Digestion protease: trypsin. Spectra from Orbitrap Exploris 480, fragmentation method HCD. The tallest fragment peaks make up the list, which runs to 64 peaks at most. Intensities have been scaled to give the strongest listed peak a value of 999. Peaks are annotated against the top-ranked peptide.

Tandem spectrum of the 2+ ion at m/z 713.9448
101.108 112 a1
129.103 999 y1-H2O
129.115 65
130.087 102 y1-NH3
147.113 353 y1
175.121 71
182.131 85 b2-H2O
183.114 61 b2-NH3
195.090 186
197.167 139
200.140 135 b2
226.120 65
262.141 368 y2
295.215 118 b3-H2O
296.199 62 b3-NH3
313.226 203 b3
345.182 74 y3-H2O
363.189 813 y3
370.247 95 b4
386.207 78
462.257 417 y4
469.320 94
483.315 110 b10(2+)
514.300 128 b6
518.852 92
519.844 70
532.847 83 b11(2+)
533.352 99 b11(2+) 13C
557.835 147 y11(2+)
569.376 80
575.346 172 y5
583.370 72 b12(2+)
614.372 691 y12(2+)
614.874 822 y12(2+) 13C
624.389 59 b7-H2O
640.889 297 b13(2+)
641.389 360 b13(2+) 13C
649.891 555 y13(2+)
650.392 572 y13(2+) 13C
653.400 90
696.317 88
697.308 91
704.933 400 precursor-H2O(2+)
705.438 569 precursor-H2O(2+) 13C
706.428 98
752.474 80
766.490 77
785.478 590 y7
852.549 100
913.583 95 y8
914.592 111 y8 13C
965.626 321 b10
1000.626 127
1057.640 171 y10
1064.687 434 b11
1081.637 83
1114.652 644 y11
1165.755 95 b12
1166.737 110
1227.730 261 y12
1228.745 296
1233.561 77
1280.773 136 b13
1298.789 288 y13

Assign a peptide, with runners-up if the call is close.
KALGGSKPLIVTDK (confidence 90%)

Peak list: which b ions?
b2, b3, b4, b6, b10, b11, b12 and b13.